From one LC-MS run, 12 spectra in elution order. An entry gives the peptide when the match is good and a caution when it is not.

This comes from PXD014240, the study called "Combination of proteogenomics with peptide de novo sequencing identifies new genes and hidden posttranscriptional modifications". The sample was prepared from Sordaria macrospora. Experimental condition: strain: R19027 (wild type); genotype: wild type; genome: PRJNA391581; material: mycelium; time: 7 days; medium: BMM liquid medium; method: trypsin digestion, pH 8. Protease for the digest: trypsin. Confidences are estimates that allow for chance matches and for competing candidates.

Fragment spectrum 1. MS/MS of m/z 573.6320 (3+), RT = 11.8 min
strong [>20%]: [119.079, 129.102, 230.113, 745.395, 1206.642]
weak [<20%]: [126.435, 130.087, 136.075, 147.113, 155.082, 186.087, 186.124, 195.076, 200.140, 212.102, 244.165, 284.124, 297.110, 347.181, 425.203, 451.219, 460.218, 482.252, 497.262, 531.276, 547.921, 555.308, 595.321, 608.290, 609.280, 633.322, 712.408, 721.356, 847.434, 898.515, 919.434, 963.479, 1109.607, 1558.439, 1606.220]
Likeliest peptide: TQPGEPPNSVSRPQPK - 0.90
Labelled peaks:
* 129.102 = y_1-H2O
* 130.087 = y_1-NH3
* 147.113 = y_1
* 155.082 = internal PG
* 212.102 = b_2-H2O
* 230.113 = b_2
* 244.165 = y_2
* 284.124 = internal PGE
* 497.262 = y_14^3
* 555.308 = y_10^2
* 595.321 = y_11-NH3^2
* 712.408 = y_6
* 745.395 = y_14^2
* 898.515 = y_8
* 1109.607 = y_10

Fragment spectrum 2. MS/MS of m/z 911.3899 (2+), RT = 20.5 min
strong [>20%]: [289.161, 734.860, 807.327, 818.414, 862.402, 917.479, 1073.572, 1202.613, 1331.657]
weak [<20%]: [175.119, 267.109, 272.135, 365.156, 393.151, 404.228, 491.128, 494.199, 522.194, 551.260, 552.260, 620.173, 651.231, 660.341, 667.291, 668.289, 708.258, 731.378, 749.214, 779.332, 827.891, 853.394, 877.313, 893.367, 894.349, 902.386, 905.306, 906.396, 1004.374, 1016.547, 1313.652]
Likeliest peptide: S[+79.9663]GEHEEGVVSAGGAAAASR - 0.98
Labelled peaks:
* 175.119 = y_1
* 267.109 = internal EH
* 393.151 = b_4-H3PO4
* 404.228 = y_4
* 491.128 = b_4
* 522.194 = b_5-H3PO4
* 620.173 = b_5
* 651.231 = b_6-H3PO4
* 660.341 = y_8
* 708.258 = b_7-H3PO4
* 731.378 = y_9
* 734.860 = y_16^2
* 749.214 = b_6
* 807.327 = b_8-H3PO4
* 818.414 = y_10
* 827.891 = y_18^2
* 862.402 = precursor-H3PO4^2
* 877.313 = a_8
* 902.386 = precursor-H2O^2
* 905.306 = b_8
* 906.396 = b_9-H3PO4
* 917.479 = y_11
* 1004.374 = b_9
* 1016.547 = y_12
* 1073.572 = y_13
* 1202.613 = y_14
* 1313.652 = y_15-H2O
* 1331.657 = y_15

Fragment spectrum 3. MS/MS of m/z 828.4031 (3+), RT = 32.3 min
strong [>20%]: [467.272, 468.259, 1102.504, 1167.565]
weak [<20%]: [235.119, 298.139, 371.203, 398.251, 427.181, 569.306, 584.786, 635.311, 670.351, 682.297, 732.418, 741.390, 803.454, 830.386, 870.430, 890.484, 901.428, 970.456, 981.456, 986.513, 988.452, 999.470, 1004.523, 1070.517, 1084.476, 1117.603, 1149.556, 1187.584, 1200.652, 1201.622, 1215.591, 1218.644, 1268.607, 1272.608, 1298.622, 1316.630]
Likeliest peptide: RLQS[+79.9663]PPAASNITPAEEATTPHSK - 0.98
Labelled peaks:
* 235.119 = internal PH
* 298.139 = internal PAE
* 371.203 = y_3
* 398.251 = b_3
* 427.181 = internal PAEE
* 467.272 = b_4-H3PO4
* 468.259 = y_4
* 569.306 = y_5
* 670.351 = y_6
* 732.418 = b_7-H3PO4
* 741.390 = y_7
* 803.454 = b_8-H3PO4
* 830.386 = b_7
* 870.430 = y_8
* 890.484 = b_9-H3PO4
* 901.428 = b_8
* 970.456 = b_9-H2O
* 981.456 = y_9-H2O
* 988.452 = b_9
* 999.470 = y_9
* 1004.523 = b_10-H3PO4
* 1070.517 = y_10
* 1084.476 = b_10-H2O
* 1102.504 = b_10
* 1117.603 = b_11-H3PO4
* 1149.556 = y_11-H2O
* 1167.565 = y_11
* 1215.591 = b_11
* 1218.644 = b_12-H3PO4
* 1268.607 = y_12
* 1298.622 = b_12-H2O
* 1316.630 = b_12

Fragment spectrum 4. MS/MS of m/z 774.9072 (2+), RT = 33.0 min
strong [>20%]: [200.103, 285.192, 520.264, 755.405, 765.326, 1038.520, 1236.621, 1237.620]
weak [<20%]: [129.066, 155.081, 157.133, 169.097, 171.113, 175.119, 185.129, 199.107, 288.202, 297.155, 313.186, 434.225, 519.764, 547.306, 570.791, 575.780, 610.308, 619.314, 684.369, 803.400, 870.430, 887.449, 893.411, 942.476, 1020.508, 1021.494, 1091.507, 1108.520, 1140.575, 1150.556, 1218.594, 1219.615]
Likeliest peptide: AGAIPTPAN[+0.9840]AHLGTEK - 0.99
Labelled peaks:
* 129.066 = b_2
* 157.133 = internal AI-CO
* 169.097 = internal PA
* 171.113 = internal LG
* 185.129 = internal AI
* 199.107 = internal PT
* 200.103 = b_3
* 285.192 = a_4
* 313.186 = b_4
* 434.225 = y_4
* 519.764 = y_10^2
* 547.306 = y_5
* 684.369 = y_6
* 755.405 = y_7
* 870.430 = y_8
* 1020.508 = y_10-H2O
* 1021.494 = y_10-NH3
* 1038.520 = y_10
* 1236.621 = y_12

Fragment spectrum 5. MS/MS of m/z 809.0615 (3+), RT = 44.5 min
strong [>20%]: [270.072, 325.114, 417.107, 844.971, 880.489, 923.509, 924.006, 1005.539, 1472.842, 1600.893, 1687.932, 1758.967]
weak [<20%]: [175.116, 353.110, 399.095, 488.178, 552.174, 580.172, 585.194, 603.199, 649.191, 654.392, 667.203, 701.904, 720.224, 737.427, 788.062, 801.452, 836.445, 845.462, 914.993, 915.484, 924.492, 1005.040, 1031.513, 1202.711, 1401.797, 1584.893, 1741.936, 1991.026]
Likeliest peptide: DN[-17.0265]GM[+15.9949]YSASQAAQHAALRPPLATR - 0.70
Labelled peaks:
* 175.116 = y_1
* 270.072 = b_3
* 353.110 = b_4-CH4SO
* 399.095 = b_4-H2O
* 417.107 = b_4
* 552.174 = a_5
* 580.172 = b_5
* 603.199 = b_6-CH4SO
* 649.191 = b_6-H2O
* 654.392 = y_6
* 667.203 = b_6
* 720.224 = b_7-H2O
* 914.993 = y_18-NH3^2
* 923.509 = y_18^2
* 1005.040 = y_19^2
* 1202.711 = y_11
* 1401.797 = y_13
* 1472.842 = y_14
* 1600.893 = y_15
* 1687.932 = y_16
* 1741.936 = y_17-NH3
* 1758.967 = y_17

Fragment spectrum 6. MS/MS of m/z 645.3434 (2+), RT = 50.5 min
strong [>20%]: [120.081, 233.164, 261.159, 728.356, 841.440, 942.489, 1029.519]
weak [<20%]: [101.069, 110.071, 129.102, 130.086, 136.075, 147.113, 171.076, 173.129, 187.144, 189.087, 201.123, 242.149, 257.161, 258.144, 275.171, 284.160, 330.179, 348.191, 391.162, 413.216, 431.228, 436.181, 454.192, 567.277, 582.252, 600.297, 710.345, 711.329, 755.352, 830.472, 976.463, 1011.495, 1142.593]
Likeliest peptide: FLSTIQN[-17.0265]LDQK - 0.70
Labelled peaks:
* 101.069 = imm Q
* 120.081 = imm F
* 129.102 = y_1-H2O
* 130.086 = y_1-NH3
* 147.113 = y_1
* 171.076 = internal ST-H2O
* 173.129 = internal LS-CO
* 189.087 = internal ST
* 201.123 = internal LS
* 233.164 = a_2
* 242.149 = internal IQ
* 257.161 = y_2-H2O
* 258.144 = y_2-NH3
* 261.159 = b_2
* 275.171 = y_2
* 330.179 = b_3-H2O
* 348.191 = b_3
* 431.228 = b_4-H2O
* 454.192 = internal QN[-17.0265]LD
* 600.297 = y_5
* 710.345 = y_6-H2O
* 711.329 = y_6-NH3
* 728.356 = y_6
* 841.440 = y_7
* 942.489 = y_8
* 1029.519 = y_9
* 1142.593 = y_10

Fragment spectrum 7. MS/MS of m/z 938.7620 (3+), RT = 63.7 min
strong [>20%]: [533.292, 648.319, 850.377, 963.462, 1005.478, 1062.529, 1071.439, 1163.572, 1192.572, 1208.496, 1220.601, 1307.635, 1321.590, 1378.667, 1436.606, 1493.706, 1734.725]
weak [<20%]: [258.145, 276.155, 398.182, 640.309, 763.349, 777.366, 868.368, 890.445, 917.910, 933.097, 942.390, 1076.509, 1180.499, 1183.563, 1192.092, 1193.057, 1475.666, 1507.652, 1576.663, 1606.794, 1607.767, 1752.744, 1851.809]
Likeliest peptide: C[+39.9949]C[+57.0215]KPGGWIEHIDASGTVLSDDGTVEK - 0.70
Labelled peaks:
* 258.145 = y_2-H2O
* 276.155 = y_2
* 398.182 = internal PGGW
* 533.292 = y_5
* 640.309 = internal PGGWIE
* 648.319 = y_6
* 763.349 = y_7
* 850.377 = y_8
* 868.368 = b_16-NH3^2
* 942.390 = b_8
* 963.462 = y_9
* 1062.529 = y_10
* 1071.439 = b_9
* 1163.572 = y_11
* 1180.499 = a_10
* 1183.563 = y_23-NH3^2
* 1208.496 = b_10
* 1220.601 = y_12
* 1307.635 = y_13
* 1321.590 = b_11
* 1378.667 = y_14
* 1436.606 = b_12
* 1493.706 = y_15
* 1507.652 = b_13
* 1576.663 = b_14-H2O
* 1606.794 = y_16
* 1734.725 = b_16-H2O
* 1752.744 = b_16
* 1851.809 = b_17

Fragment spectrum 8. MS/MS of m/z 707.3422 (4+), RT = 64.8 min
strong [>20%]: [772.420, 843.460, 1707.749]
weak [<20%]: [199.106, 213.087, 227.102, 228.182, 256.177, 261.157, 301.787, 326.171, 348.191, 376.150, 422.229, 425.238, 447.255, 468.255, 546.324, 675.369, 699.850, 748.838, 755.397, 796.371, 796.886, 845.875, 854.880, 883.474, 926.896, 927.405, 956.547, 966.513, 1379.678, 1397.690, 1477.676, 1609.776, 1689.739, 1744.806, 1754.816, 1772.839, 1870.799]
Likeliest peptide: RVPDKTWTLC[+57.0215]GT[+79.9663]PDYLAPEVVSNK - 0.55 or RVPDKTWT[+79.9663]LC[+57.0215]GTPDYLAPEVVSNK - 0.35
Too few site-determining ions to place the modification firmly.
Labelled peaks for the first candidate:
* 199.106 = internal PE-CO
* 213.087 = internal PD
* 227.102 = internal PE
* 228.182 = a_2
* 256.177 = b_2
* 261.157 = y_2
* 326.171 = internal PEV
* 348.191 = y_3
* 376.150 = internal PDY
* 422.229 = y_8^2
* 425.238 = internal PEVV
* 447.255 = y_4
* 468.255 = b_4
* 546.324 = y_5
* 675.369 = y_6
* 755.397 = y_7-NH3
* 772.420 = y_7
* 843.460 = y_8
* 845.875 = b_14-NH3^2
* 883.474 = b_7
* 926.896 = b_15-H2O^2
* 927.405 = b_15-NH3^2
* 956.547 = y_9
* 966.513 = b_8-H2O
* 1397.690 = b_12-H3PO4
* 1477.676 = b_12-H2O
* 1609.776 = b_14-H3PO4
* 1689.739 = b_14-H2O
* 1707.749 = b_14
* 1772.839 = b_15-H3PO4
* 1870.799 = b_15

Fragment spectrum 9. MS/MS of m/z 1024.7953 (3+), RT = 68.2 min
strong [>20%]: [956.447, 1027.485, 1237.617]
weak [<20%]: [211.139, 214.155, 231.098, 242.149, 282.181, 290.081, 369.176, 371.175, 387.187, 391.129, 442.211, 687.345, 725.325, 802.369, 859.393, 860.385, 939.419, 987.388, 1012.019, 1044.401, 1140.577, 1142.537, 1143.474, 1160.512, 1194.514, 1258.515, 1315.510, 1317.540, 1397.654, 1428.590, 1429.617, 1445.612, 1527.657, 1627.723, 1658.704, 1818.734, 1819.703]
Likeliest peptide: QLESFHM[+15.9949]DGVN[+0.9840]GITEC[+57.0215]PIAPGDTFTYR - 0.85
Labelled peaks:
* 214.155 = a_2
* 231.098 = internal TE
* 242.149 = b_2
* 282.181 = internal PIA
* 290.081 = internal EC[+57.0215]
* 371.175 = internal C[+57.0215]PI
* 387.187 = internal N[+0.9840]GIT
* 391.129 = internal TEC[+57.0215]
* 442.211 = internal C[+57.0215]PIA
* 687.345 = y_5
* 725.325 = b_6-NH3
* 802.369 = y_6
* 859.393 = y_7
* 939.419 = y_8-NH3
* 956.447 = y_8
* 987.388 = b_8-NH3
* 1027.485 = y_9
* 1044.401 = b_9-NH3
* 1140.577 = y_10
* 1143.474 = b_10-NH3
* 1160.512 = b_10
* 1237.617 = y_11
* 1258.515 = b_11-NH3
* 1315.510 = b_12-NH3
* 1397.654 = y_12
* 1428.590 = b_13-NH3
* 1445.612 = b_13
* 1627.723 = y_14
* 1658.704 = b_15-NH3
* 1818.734 = b_16-NH3

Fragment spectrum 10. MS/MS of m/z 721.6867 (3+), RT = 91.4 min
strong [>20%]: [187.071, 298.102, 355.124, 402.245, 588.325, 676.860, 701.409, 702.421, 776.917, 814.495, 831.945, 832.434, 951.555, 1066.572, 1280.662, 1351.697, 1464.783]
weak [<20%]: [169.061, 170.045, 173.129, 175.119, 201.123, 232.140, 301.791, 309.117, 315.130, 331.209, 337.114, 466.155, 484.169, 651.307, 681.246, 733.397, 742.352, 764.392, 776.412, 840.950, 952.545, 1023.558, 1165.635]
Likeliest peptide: EGEGE[-18.0106]QSIADVDHLIWAVGR - 0.45 or EGE[-18.0106]GEQSIADVDHLIWAVGR - 0.35
Too few site-determining ions to place the modification firmly.
Labelled peaks for the first candidate:
* 169.061 = b_2-H2O
* 173.129 = internal SI-CO
* 175.119 = y_1
* 187.071 = b_2
* 201.123 = internal SI
* 232.140 = y_2
* 298.102 = b_3-H2O
* 331.209 = y_3
* 355.124 = b_4-H2O
* 402.245 = y_4
* 466.155 = b_5-H2O
* 484.169 = b_5
* 588.325 = y_5
* 681.246 = b_7-H2O
* 701.409 = y_6
* 776.412 = y_14^2
* 814.495 = y_7
* 831.945 = y_15-NH3^2
* 951.555 = y_8
* 1066.572 = y_9
* 1165.635 = y_10
* 1280.662 = y_11
* 1351.697 = y_12
* 1464.783 = y_13

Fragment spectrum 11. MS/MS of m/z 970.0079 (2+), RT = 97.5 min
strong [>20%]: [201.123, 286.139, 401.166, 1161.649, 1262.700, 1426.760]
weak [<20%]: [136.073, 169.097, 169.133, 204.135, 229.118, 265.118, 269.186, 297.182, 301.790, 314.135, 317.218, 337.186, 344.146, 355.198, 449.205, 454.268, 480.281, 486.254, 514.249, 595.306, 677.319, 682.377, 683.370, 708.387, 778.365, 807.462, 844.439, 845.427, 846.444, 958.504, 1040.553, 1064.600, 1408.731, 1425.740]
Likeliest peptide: DIDGLYTPGTVVIDYLGK - 0.99
Labelled peaks:
* 136.073 = imm Y
* 201.123 = a_2
* 204.135 = y_2
* 229.118 = b_2
* 265.118 = internal YT
* 286.139 = internal IDG
* 317.218 = y_3
* 344.146 = b_3
* 355.198 = internal PGTV
* 401.166 = b_4
* 449.205 = internal DGLY
* 454.268 = internal PGTVV
* 480.281 = y_4
* 486.254 = a_5
* 514.249 = b_5
* 595.306 = y_5
* 677.319 = b_6
* 708.387 = y_6
* 778.365 = b_7
* 807.462 = y_7
* 1064.600 = y_10
* 1161.649 = y_11
* 1262.700 = y_12
* 1408.731 = y_13-NH3

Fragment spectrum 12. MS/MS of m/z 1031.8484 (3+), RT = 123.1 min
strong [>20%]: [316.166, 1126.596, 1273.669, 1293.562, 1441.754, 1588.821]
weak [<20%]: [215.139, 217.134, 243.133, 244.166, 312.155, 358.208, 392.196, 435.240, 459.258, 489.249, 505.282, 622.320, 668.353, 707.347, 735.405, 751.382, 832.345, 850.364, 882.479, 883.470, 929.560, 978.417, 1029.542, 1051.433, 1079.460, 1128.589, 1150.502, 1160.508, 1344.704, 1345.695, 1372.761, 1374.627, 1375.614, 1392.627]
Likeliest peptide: EISSN[+0.9840]GNFQTVDVIFPAFPFFLYTNPK - 0.80 or EISSNGN[+0.9840]FQTVDVIFPAFPFFLYTNPK - 0.15
Too few site-determining ions to place the modification firmly.
Labelled peaks for the first candidate:
* 215.139 = a_2
* 243.133 = b_2
* 244.166 = y_2
* 312.155 = b_3-H2O
* 316.166 = internal FPA
* 358.208 = y_3
* 392.196 = internal FPF
* 459.258 = y_4
* 505.282 = internal PFFL
* 622.320 = y_5
* 735.405 = y_6
* 832.345 = b_8-H2O
* 850.364 = b_8
* 882.479 = y_7
* 978.417 = b_9
* 1029.542 = y_8
* 1079.460 = b_10
* 1126.596 = y_9
* 1273.669 = y_10
* 1293.562 = b_12
* 1344.704 = y_11
* 1374.627 = b_13-H2O
* 1375.614 = b_13-NH3
* 1392.627 = b_13
* 1441.754 = y_12
* 1588.821 = y_13